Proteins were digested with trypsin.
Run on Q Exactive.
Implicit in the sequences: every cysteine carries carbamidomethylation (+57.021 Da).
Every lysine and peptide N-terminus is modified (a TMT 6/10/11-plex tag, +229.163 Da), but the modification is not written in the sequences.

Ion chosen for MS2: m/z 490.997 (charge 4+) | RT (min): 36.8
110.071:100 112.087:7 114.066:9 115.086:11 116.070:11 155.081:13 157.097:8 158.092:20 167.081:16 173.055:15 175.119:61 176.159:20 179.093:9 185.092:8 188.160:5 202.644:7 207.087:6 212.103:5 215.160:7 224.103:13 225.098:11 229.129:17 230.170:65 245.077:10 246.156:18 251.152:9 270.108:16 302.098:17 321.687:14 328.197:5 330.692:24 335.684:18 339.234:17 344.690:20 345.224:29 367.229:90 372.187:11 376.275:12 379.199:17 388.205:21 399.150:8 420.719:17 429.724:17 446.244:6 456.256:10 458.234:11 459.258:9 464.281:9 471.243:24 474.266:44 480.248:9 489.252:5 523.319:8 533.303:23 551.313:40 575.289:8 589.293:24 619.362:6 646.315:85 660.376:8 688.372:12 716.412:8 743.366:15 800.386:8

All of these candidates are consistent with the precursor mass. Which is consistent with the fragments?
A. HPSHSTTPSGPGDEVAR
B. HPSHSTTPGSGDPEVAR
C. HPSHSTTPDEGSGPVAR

A (HPSHSTTPSGPGDEVAR). Looking at matched b and y ions, we get 17 for A, 13 for B and 10 for C.

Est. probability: 0.99
Identified fragments: 110.071 H immonium; 112.087 R-NH3 immonium; 155.081 int(GP); 157.097 int(PS-CO); 158.092 y1-NH3; 167.081 int(PS-H2O); 173.055 int(GD); 175.119 y1; 185.092 int(PS); 207.087 int(SH-H2O); 212.103 int(GPG); 225.098 int(SH); 229.129 y2-NH3; 230.170 intact tag; 245.077 int(DE); 246.156 y2; 270.108 int(PGD); 302.098 int(GDE); 328.197 y3-NH3; 335.684 b4-H2O^2; 339.234 a1; 344.690 b4^2; 345.224 y3; 367.229 b1; 372.187 y7^2; 379.199 b5-H2O^2; 388.205 b5^2; 399.150 int(PGDE); 429.724 b6-H2O^2; 456.256 y4-H2O; 458.234 b12^3; 464.281 b2; 474.266 y4; 480.248 b7-H2O^2; 489.252 b7^2; 523.319 a3; 533.303 b3-H2O; 551.313 b3; 589.293 y5; 646.315 y6; 660.376 a4; 688.372 b4; 743.366 y7; 800.386 y8